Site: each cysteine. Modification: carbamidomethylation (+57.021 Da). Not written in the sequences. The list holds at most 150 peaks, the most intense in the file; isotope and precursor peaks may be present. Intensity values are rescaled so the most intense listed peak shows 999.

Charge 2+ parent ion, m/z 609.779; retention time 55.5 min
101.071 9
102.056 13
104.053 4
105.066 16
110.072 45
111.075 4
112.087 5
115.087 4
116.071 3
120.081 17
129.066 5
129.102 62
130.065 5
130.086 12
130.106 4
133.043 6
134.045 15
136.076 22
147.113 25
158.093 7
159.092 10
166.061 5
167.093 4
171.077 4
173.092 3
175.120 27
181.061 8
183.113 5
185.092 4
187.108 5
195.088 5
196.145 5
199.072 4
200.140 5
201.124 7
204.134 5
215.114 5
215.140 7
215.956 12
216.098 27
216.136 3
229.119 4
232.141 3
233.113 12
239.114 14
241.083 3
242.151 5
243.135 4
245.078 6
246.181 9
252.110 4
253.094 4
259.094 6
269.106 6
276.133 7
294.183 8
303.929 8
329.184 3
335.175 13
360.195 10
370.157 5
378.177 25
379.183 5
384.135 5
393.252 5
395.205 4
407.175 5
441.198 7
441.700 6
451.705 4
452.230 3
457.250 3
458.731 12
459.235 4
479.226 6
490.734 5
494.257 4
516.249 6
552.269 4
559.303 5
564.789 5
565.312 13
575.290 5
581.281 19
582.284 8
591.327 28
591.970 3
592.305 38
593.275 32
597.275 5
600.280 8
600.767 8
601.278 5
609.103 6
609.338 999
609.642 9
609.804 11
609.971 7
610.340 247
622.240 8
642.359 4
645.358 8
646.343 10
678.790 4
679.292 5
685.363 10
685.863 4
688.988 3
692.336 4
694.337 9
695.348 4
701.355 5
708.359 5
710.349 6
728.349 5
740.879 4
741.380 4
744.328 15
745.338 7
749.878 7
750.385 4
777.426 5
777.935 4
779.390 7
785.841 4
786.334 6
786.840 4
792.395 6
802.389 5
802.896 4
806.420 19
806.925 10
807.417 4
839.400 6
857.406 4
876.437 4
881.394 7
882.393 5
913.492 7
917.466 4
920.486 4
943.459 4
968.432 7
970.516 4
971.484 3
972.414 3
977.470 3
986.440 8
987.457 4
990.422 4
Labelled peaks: y1 +D (134.05), y2 +V (233.11), y7 (802.39), b2 +GA (129.07), b3 +S (216.10), b9 (728.35), b10 +E (857.41), b11 +E (986.44), b8-H2O (597.28), b9-H2O (710.35), b10-H2O (839.40), b11-H2O (968.43), a2 (101.07), prec-H2O^2 (600.77), imm E (102.06)
Plausible peptides: {"GASGSGPTIEEVD": 0.90}
Molecular formula: C49H79N13O23
Calculated mass: 1217.5412 Da
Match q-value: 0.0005
Observed mass: 1217.543 Da
Residues whose order the peaks leave open: G1-A2, G4-G6, P7-I9
Looks chimeric with: THMHDLKDVTCDVHYENYR [z=4] - y1 (175.12), b2 (239.11), b3 (370.16), b5 (622.24), y5 (744.33), y6 (881.39)

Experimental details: This sample is of Mus musculus origin. Enzyme used for proteolysis: trypsin. Acquired on Q Exactive HF-X with HCD.